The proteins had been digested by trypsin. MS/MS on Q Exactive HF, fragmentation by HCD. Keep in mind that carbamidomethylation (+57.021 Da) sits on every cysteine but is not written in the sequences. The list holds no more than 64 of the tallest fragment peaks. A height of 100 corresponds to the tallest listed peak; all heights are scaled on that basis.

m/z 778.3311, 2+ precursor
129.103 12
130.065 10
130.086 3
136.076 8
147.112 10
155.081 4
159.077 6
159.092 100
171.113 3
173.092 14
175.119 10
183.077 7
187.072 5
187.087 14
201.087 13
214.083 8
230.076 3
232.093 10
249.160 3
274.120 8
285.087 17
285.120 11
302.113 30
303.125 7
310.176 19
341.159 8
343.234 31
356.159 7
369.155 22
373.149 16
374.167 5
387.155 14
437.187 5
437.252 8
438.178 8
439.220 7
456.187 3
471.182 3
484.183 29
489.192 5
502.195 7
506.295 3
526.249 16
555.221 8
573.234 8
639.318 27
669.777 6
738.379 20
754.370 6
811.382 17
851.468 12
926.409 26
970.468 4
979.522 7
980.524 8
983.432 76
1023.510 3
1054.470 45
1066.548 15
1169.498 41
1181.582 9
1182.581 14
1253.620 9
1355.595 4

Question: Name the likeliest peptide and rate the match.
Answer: EAWDAGN(+0.98)GDLSEYK - firm

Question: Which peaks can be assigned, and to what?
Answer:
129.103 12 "y1-18"
130.065 10 "?"
130.086 3 "y1-17"
136.076 8 "immonium Y"
147.112 10 "y1"
155.081 4 "?"
159.077 6 "DA-28 internal"
159.092 100 "immonium W"
171.113 3 "?"
173.092 14 "a2"
175.119 10 "?"
183.077 7 "b2-18"
187.072 5 "DA internal"
187.087 14 "?"
201.087 13 "b2"
214.083 8 "?"
230.076 3 "GN(+0.98)G internal"
232.093 10 "?"
249.160 3 "?"
274.120 8 "WD-28 internal"
285.087 17 "?"
285.120 11 "?"
302.113 30 "WD internal"
303.125 7 "?"
310.176 19 "y2"
341.159 8 "?"
343.234 31 "?"
356.159 7 "?"
369.155 22 "b3-18"
373.149 16 "AWD internal"
374.167 5 "?"
387.155 14 "?"
437.187 5 "?"
437.252 8 "?"
438.178 8 "?"
439.220 7 "y3"
456.187 3 "?"
471.182 3 "?"
484.183 29 "b4-18"
489.192 5 "?"
502.195 7 "b4"
506.295 3 "?"
526.249 16 "y4"
555.221 8 "b5-18"
573.234 8 "b5"
639.318 27 "?"
669.777 6 "y12-17^2"
738.379 20 "?"
754.370 6 "y6"
811.382 17 "y7"
851.468 12 "?"
926.409 26 "y8"
970.468 4 "?"
979.522 7 "?"
980.524 8 "?"
983.432 76 "y9"
1023.510 3 "?"
1054.470 45 "y10"
1066.548 15 "?"
1169.498 41 "y11"
1181.582 9 "?"
1182.581 14 "?"
1253.620 9 "?"
1355.595 4 "y12"

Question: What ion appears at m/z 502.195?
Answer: The annotation at m/z 502.195 is b4, which stands for the first 4 residues (EAWD), charge 1+.

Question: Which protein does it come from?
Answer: Glucose-6-phosphate 1-dehydrogenase (zwf, A0A3S6QX85, Liquorilactobacillus hordei), residues 446 to 459.

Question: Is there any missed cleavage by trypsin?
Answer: There are none.